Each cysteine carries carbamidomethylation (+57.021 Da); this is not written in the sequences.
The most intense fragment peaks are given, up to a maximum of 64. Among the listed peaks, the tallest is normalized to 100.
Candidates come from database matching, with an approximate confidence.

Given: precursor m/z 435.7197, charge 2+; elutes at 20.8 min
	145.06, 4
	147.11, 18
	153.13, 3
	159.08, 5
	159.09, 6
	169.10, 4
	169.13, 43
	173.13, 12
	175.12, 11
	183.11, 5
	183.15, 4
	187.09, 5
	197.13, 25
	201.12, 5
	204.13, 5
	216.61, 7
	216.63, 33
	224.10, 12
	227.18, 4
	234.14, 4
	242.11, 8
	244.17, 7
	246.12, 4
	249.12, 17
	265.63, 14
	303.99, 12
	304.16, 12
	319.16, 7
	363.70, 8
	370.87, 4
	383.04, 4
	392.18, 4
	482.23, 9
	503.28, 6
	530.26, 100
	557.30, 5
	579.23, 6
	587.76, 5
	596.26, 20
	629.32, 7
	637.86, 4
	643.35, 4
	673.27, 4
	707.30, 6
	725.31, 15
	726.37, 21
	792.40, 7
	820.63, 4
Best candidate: GSPVPEER (98%)
Calculated monoisotopic mass: 869.4243 Da
Mass error: +0.6 ppm
Explained intensity: 36%
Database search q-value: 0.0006
Peak assignments: 175.12 -> y1 +R, 304.16 -> y2 +E, 530.26 -> y4 +PE, 265.63 -> y4²⁺, 629.32 -> y5 +V, 726.37 -> y6 +P, 363.70 -> y6²⁺, 145.06 -> b2 +GS, 242.11 -> b3 +P, 224.10 -> b3-H2O

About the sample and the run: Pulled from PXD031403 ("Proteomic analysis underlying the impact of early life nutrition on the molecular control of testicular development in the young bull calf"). Species sampled: Bos taurus. Holstein bull calves were fed a high or moderate plane of nutrition for the first 12 weeks of life. Testes parenchyma proteomes were compared to see how early life nutrition affects testicular development. Sample conditions: material: testes parenchyma. Cleavage enzyme: trypsin. Mass spectrometer: Q Exactive. Fragmentation method: HCD.